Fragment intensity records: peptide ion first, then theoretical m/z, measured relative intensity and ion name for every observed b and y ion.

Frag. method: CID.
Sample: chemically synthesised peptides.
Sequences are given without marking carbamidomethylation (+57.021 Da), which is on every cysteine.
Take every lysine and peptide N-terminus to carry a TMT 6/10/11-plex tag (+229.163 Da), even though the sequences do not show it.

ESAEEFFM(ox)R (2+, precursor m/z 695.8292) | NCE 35
616.291 | 500 <y4>
646.325 | 999 <b4>
775.367 | 999 <b5>
922.436 | 500 <b6>

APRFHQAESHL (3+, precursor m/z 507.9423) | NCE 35
243.121 | 22 <y4²⁺>
269.161 | 87 <y2>
277.684 | 43 <b3²⁺>
301.207 | 22 <b1>
356.193 | 239 <y3>
411.199 | 43 <y7²⁺>
419.748 | 87 <b5²⁺>
483.777 | 109 <b6²⁺>
485.235 | 43 <y4>
519.296 | 152 <b7²⁺>
556.273 | 22 <y5>
583.817 | 999 <b8²⁺>
611.310 | 22 <y10²⁺>
627.333 | 891 <b9²⁺>
684.331 | 87 <y6>
695.862 | 652 <b10²⁺>

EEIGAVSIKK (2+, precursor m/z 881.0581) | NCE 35
359.213 | 260 <b1>
376.276 | 220 <y1>
488.255 | 839 <b2>
516.863 | 60 <y5²⁺>
552.381 | 40 <y6²⁺>
580.892 | 110 <y7²⁺>
601.339 | 490 <b3>
637.434 | 260 <y8²⁺>
658.361 | 400 <b4>
693.424 | 310 <b9²⁺>
701.955 | 360 <y9²⁺>
729.398 | 699 <b5>
733.534 | 569 <y2>
828.466 | 619 <b6>
846.618 | 240 <y3>
915.498 | 280 <b7>
933.650 | 999 <y4>
1028.583 | 80 <b8>
1032.718 | 440 <y5>
1103.755 | 230 <y6>
1160.777 | 919 <y7>
1273.861 | 380 <y8>
1385.840 | 190 <b9>
1402.903 | 240 <y9>

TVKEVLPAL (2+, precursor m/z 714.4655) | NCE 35
300.192 | 70 <y3>
413.276 | 20 <y4>
458.797 | 110 <b4²⁺>
508.331 | 300 <b5²⁺>
564.873 | 999 <b6²⁺>
613.400 | 70 <b7²⁺>
648.918 | 260 <b8²⁺>
916.587 | 20 <b4>
998.645 | 10 <y7>
1015.655 | 70 <b5>
1128.739 | 240 <b6>

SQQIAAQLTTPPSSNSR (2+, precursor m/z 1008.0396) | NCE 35
317.202 | 20 <b1>
376.194 | 10 <y3>
445.261 | 70 <b2>
463.226 | 30 <y4>
550.258 | 20 <y5>
573.319 | 260 <b3>
647.311 | 50 <y6>
686.403 | 240 <b4>
744.363 | 999 <y7>
757.441 | 250 <b5>
828.478 | 240 <b6>
845.411 | 230 <y8>
946.459 | 210 <y9>
956.536 | 310 <b7>
1059.543 | 180 <y10>
1069.620 | 250 <b8>
1170.668 | 230 <b9>
1187.601 | 120 <y11>
1258.639 | 200 <y12>
1271.716 | 220 <b10>
1329.676 | 290 <y13>
1442.760 | 90 <y14>
1552.853 | 10 <b13>
1570.818 | 40 <y15>
1698.877 | 20 <y16>
1840.960 | 10 <b16>

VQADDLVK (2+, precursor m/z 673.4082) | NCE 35
329.239 | 280 <b1>
376.276 | 460 <y1>
457.297 | 230 <b2>
475.344 | 160 <y2>
528.334 | 120 <b3>
588.428 | 979 <y3>
643.361 | 659 <b4>
703.455 | 589 <y4>
758.388 | 999 <b5>
818.482 | 170 <y5>
871.472 | 230 <b6>
889.519 | 250 <y6>
970.541 | 350 <b7>
1017.578 | 310 <y7>

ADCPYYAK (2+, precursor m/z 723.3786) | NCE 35
301.207 | 120 <b1>
376.276 | 210 <y1>
416.234 | 999 <b2>
447.313 | 210 <y2>
576.265 | 270 <b3>
610.376 | 180 <y3>
673.318 | 30 <b4>
773.440 | 70 <y4>
836.381 | 140 <b5>
870.492 | 539 <y5>
999.444 | 150 <b6>
1030.523 | 849 <y6>
1070.481 | 120 <b7>
1145.550 | 140 <y7>

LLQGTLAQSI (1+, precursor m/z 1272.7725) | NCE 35
456.338 | 90 <b2>
584.397 | 240 <b3>
641.418 | 110 <b4>
742.466 | 390 <b5>
817.441 | 40 <y8>
855.550 | 639 <b6>
926.587 | 819 <b7>
930.525 | 60 <y9>
1054.646 | 999 <b8>
1141.678 | 569 <b9>

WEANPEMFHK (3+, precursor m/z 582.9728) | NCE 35
257.171 | 410 <y2²⁺>
330.705 | 190 <y3²⁺>
376.276 | 679 <y1>
396.225 | 150 <y4²⁺>
416.250 | 40 <b1>
509.273 | 200 <y6²⁺>
513.335 | 879 <y2>
545.292 | 100 <b2>
566.295 | 20 <y7²⁺>
601.813 | 70 <y8²⁺>
616.329 | 110 <b3>
660.403 | 500 <y3>
666.334 | 30 <y9²⁺>
686.321 | 220 <b9²⁺>
730.372 | 999 <b4>
791.444 | 320 <y4>
827.425 | 10 <b5>
920.486 | 30 <y5>
956.468 | 390 <b6>
1017.539 | 30 <y6>
1087.508 | 220 <b7>
1234.576 | 180 <b8>

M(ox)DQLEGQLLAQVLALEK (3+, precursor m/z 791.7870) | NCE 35
376.276 | 586 <y1>
377.206 | 65 <b1>
505.318 | 999 <y2>
618.402 | 543 <y3>
620.291 | 43 <b3>
689.440 | 413 <y4>
727.961 | 43 <y11²⁺>
733.375 | 43 <b4>
756.472 | 43 <y12²⁺>
802.524 | 217 <y5>
862.418 | 43 <b5>
877.535 | 65 <y14²⁺>
901.592 | 87 <y6>
999.078 | 22 <y16²⁺>
1029.651 | 43 <y7>
1047.498 | 43 <b7>
1100.688 | 43 <y8>
1160.582 | 65 <b8>
1273.666 | 65 <b9>
1344.703 | 87 <b10>
1472.762 | 22 <b11>

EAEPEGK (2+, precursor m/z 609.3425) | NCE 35
330.200 | 10 <y4²⁺>
359.213 | 240 <b1>
376.276 | 90 <y1>
430.250 | 190 <b2>
433.297 | 260 <y2>
559.292 | 849 <b3>
562.340 | 20 <y3>
656.345 | 20 <b4>
659.393 | 999 <y4>
785.388 | 200 <b5>
788.435 | 120 <y5>
842.409 | 40 <b6>
859.472 | 250 <y6>

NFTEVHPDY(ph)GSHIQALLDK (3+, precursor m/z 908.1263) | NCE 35
344.213 | 80 <b1>
359.239 | 40 <y4²⁺>
376.276 | 889 <y1>
479.253 | 60 <b6²⁺>
491.303 | 400 <y2>
527.780 | 50 <b7²⁺>
583.858 | 100 <y8²⁺>
585.293 | 190 <b8²⁺>
592.329 | 110 <b3>
604.387 | 460 <y3>
627.374 | 30 <y9²⁺>
655.885 | 90 <y10²⁺>
706.808 | 130 <b9²⁺>
717.471 | 649 <y4>
721.372 | 609 <b4>
735.319 | 120 <b10²⁺>
777.400 | 719 <y11²⁺>
778.835 | 170 <b11²⁺>
788.508 | 519 <y5>
820.440 | 649 <b5>
834.913 | 360 <y12²⁺>
847.364 | 719 <b12²⁺>
883.440 | 849 <y13²⁺>
916.567 | 320 <y6>
951.969 | 150 <y14²⁺>
957.499 | 999 <b6>
967.935 | 609 <b14²⁺>
1001.503 | 330 <y15²⁺>
1003.454 | 689 <b15²⁺>
1029.651 | 400 <y7>
1054.552 | 20 <b7>
1059.996 | 500 <b16²⁺>
1066.025 | 50 <y16²⁺>
1116.549 | 480 <y17²⁺>
1166.709 | 130 <y8>
1169.579 | 300 <b8>
1174.052 | 839 <b18²⁺>
1190.083 | 40 <y18²⁺>
1253.741 | 30 <y9>
1310.763 | 60 <y10>
1412.609 | 30 <b9>
1469.630 | 20 <b10>
1553.793 | 50 <y11>
1556.662 | 20 <b11>
1668.820 | 10 <y12>
1765.872 | 20 <y13>